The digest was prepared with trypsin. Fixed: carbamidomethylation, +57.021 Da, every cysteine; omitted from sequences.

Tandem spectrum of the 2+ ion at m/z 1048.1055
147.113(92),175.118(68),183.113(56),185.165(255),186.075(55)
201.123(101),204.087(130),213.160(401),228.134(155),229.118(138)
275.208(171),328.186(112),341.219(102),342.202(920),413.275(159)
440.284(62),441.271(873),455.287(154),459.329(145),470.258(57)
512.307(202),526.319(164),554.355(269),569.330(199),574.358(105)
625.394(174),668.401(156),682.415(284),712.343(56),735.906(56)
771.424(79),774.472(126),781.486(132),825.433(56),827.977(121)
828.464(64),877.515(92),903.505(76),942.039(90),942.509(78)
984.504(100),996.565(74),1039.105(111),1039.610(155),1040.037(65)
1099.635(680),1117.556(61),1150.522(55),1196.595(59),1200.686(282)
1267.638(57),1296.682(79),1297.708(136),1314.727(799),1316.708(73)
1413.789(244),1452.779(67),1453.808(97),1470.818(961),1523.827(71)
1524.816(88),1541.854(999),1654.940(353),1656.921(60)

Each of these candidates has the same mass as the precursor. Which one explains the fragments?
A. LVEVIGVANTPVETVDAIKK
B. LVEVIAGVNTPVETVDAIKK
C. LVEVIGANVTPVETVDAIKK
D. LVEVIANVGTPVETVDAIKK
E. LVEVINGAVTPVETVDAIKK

Option B: LVEVIAGVNTPVETVDAIKK. Count the b and y ions that match: 21 for A, 26 for B, 21 for C, 22 for D and 20 for E.

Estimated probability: 0.99
Explained peaks: y1 = 147.113, int(TV-H2O) = 183.113, a2 = 185.165, int(TV) = 201.123, b2 = 213.160, int(AGV) = 228.134, int(VE) = 229.118, y2 = 275.208, int(VEV) = 328.186, int(VIAG) = 341.219, b3 = 342.202, a4 = 413.275, b4 = 441.271, y4 = 459.329, b5 = 554.355, y5 = 574.358, b6 = 625.394, b7 = 682.415, y14 2+ = 735.906, y15 2+ = 771.424, y7 = 774.472, b8 = 781.486, y16 2+ = 827.977, y17 2+ = 877.515, y8 = 903.505, y18 2+ = 942.039, b10 = 996.565, precursor-H2O 2+ = 1039.105, precursor-H2O 2+ iso1 = 1039.610, y10 = 1099.635, y11 = 1200.686, y12-NH3 = 1297.708, y12 = 1314.727, y13 = 1413.789, y14-NH3 = 1453.808, y14 = 1470.818, y15-H2O = 1523.827, y15-NH3 = 1524.816, y15 = 1541.854, y16 = 1654.940